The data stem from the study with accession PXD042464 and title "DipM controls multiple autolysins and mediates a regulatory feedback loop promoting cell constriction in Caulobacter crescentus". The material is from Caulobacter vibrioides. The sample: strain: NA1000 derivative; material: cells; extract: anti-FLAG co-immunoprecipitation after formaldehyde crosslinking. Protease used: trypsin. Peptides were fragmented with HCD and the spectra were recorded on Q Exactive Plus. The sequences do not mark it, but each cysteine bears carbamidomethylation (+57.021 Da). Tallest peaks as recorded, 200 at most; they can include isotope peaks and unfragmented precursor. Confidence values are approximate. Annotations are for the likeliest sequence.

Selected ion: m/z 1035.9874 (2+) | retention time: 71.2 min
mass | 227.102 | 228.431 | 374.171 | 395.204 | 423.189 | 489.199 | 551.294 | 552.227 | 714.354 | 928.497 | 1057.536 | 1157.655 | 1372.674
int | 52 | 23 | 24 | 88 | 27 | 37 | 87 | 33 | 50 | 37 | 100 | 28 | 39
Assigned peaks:
395.204 → y3 +GYR
551.294 → y5 +GV
714.354 → y6 +Y
928.497 → y8 +TL
1057.536 → y9 +E
1372.674 → y12 +DSI
423.189 → b4
552.227 → b5 +E
227.102 → int. PE
374.171 → int. PEF
489.199 → int. DPEF
Suggested sequence: (pyro)-QVDPEFDSIETLYGVGYR
Certainty: 90%
Modifications: cyclisation to pyroglutamate on the N-terminus; Mass error: +1.0 ppm; Bond coverage: 8 of 17; Protein match: Two-component response regulator chvI (chvI, A0A0H3C437); Location: 214-231; Species: Caulobacter vibrioides; Order not shown by the fragments: Q1-P4, D7-I9, T11-L12, G14-V15, G16-R18